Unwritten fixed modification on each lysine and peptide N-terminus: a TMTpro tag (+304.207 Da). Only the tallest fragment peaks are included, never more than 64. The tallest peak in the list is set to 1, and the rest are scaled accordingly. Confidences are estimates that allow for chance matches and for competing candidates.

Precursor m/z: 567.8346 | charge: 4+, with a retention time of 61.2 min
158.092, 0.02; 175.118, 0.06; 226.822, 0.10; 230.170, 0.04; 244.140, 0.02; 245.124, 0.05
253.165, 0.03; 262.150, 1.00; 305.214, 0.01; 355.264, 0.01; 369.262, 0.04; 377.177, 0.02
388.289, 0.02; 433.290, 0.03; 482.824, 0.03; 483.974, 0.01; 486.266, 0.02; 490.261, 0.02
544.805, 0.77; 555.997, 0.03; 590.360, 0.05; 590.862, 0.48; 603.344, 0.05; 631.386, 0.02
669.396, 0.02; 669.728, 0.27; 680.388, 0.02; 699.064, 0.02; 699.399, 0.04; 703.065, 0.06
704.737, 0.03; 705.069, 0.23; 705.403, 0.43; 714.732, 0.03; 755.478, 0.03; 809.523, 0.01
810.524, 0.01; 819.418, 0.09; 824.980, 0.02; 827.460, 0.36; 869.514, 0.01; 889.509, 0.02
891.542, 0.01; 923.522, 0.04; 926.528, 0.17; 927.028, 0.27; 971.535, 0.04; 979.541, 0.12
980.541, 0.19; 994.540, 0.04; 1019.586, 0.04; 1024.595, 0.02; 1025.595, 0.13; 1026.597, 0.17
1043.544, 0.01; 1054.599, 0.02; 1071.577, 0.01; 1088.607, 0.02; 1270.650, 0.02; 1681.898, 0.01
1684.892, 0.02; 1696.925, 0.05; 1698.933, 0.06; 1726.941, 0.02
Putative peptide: KQVTDLRSELLDSR
Probability correct: 99%
PTMs: only the fixed ones | Elemental formula: C85[13C]14H172N24[15N]4O31 | Theoretical neutral mass: 2267.3094 Da | Error: -0.1 ppm | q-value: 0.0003
Fragment annotation: 175.118: y1; 262.150: y2; 377.177: y3; 490.261: y4; 603.344: y5; 819.418: y7; 1088.607: y9; 544.805: y9++; 369.262: b1++; 433.290: b2++; 482.824: b3++; 590.862: b5++; 483.974: b7+++; 555.997: b9+++; 631.386: b11+++; 669.728: b12+++; 158.092: y1-NH3; 244.140: y2-H2O; 245.124: y2-NH3; 1071.577: y9-NH3; 824.980: b9-NH3++; 486.266: TDLR internal; 305.214: tag ion

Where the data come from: Peptides were generated by digestion with trypsin. MS/MS acquired on Orbitrap Fusion Lumos.